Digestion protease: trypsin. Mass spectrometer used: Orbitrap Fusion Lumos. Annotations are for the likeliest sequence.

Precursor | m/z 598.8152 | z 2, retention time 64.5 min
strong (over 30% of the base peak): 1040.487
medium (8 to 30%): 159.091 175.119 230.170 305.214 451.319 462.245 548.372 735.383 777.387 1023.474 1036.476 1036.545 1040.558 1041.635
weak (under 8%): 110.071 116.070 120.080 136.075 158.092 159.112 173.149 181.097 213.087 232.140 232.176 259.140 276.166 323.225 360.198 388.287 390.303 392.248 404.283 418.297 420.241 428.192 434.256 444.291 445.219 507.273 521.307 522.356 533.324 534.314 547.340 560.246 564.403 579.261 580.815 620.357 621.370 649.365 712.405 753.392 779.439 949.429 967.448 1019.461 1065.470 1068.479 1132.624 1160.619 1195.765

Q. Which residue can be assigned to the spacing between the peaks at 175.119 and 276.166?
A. Gap: 101.047 | Match: threonine (T) | Residue mass: 101.048

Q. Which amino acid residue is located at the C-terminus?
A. That is arginine (R).

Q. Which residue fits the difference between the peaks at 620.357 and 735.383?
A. Taking the difference yields 115.026, in agreement with aspartate (D), residue mass 115.027.

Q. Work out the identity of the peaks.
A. y1-NH3 at 158.092 | W immonium at 159.091 | y1 at 175.119 | y2-NH3 at 259.140 | y2 at 276.166 | tag ion at 305.214 | a1 at 392.248 | b1 at 420.241 | y3-NH3 at 445.219 | y3 at 462.245 | b2 at 507.273 | y4-NH3 at 560.246 | b3 at 620.357 | b4 at 735.383 | y6 at 777.387

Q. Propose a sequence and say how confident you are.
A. [+304.2071]-DSLDWTR
Estimated confidence: high, 99%

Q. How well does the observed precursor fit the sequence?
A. Since the calculated m/z is 598.8152, the error works out to 0.0 ppm.

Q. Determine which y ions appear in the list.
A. y1, y2, y3 and y6.